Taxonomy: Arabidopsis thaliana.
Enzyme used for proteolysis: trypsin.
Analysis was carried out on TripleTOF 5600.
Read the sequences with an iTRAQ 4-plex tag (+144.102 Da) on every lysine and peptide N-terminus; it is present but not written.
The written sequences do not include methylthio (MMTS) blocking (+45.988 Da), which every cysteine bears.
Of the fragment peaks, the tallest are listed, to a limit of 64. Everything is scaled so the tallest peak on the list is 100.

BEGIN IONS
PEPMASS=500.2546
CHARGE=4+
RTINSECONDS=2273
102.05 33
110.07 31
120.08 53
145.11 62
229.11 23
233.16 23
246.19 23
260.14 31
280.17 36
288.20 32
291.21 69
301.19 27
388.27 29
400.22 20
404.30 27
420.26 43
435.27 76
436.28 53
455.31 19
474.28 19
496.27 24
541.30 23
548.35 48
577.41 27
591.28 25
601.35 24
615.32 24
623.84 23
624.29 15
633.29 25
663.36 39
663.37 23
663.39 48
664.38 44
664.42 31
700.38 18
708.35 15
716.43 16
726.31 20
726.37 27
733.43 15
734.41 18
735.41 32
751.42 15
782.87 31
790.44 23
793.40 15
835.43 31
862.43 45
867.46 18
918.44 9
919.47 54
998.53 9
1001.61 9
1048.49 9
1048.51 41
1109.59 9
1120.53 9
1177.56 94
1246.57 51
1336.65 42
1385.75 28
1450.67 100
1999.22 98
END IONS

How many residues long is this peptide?
Length: 15 residues.

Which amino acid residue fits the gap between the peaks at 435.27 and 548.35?
The match is leucine or isoleucine (L/I): gap 113.08, residue mass 113.08.

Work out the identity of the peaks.
288.20 y(2) | 435.27 y(3) | 548.35 y(4) | 663.39 y(5) | 734.41 y(6) | 260.14 b(1) | 862.43 b(5) | 919.47 b(6) | 1048.51 b(7) | 1177.56 b(8) | 1450.67 b(11) | 1246.57 b(9)-H2O | 624.29 b(9)-NH3(2+) | 474.28 int KNS | 145.11 whole tag

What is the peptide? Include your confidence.
DKNSEGEESADLFLR
Posterior probability: 99%

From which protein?
Cryptochrome-2 (CRY2, Q96524), residues 275 to 289; the same sequence is also encoded elsewhere (other genes: 2).